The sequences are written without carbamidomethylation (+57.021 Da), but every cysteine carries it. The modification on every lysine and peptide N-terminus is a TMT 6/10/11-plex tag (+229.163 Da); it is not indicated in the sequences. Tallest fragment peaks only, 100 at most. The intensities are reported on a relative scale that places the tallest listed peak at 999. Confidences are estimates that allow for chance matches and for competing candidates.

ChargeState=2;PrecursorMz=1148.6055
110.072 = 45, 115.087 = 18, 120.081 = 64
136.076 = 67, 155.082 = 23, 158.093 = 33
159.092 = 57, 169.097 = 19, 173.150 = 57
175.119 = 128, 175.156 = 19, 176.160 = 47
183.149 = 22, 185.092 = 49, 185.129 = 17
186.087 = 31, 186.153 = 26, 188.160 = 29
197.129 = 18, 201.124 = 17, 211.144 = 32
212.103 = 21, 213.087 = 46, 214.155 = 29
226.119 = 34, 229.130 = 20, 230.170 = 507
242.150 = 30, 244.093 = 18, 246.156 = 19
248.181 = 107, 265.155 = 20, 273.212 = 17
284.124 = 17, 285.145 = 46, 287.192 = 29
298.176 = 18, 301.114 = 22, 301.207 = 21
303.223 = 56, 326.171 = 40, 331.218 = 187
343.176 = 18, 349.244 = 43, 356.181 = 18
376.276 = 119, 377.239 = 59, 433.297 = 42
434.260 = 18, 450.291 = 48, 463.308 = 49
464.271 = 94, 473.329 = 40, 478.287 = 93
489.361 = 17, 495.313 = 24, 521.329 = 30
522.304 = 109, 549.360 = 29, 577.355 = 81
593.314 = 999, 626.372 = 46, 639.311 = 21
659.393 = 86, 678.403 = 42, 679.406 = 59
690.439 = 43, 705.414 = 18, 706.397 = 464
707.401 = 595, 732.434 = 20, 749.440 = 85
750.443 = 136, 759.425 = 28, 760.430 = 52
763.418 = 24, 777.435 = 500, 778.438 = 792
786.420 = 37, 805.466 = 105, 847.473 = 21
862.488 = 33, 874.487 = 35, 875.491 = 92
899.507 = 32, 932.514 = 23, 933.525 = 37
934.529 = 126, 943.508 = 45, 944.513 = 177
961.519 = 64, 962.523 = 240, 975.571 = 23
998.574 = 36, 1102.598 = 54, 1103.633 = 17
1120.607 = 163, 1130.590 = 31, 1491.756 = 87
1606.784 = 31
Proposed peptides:
1) FSLIDGLQNSLQNDYLAR	0.90
Molecular formula: C99[13C]4H163N26[15N]O32; Monoisotopic mass: 2295.2062 Da; Mass error: -4.2 ppm; Explained intensity: 19%; Backbone bonds with an ion: 11 of 17; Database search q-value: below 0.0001; Order not shown by the fragments: N9-D14, Y15-L16
Peak identities: 230.170 (intact tag), 175.119 (y1), 522.304 (y4), 805.466 (b5), 464.271 (b2), 1491.756 (y13), 577.355 (b3), 136.076 (immonium Y), 120.081 (immonium F), 377.239 (b1), 349.244 (a1), 690.439 (b4), 862.488 (b6), 158.093 (y1-NH3), 1606.784 (y14), 549.360 (a3), 975.571 (b7), 229.130 (y2-NH3), 246.156 (y2), 1103.633 (b8)

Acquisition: Biological source: Synechococcus elongatus PCC 7942 = FACHB-805. Protein pellets digested with trypsin in ammonium bicarbonate/trifluoroethanol after TCEP/iodoacetamide; C18 StageTip cleanup; TMT labelling, pooled, SepPak cleanup; nanoLC C18 125 min gradient; Q Exactive HF-X, top-10 HCD. Sample details: strain: PCC 7942. The proteins were cleaved with trypsin.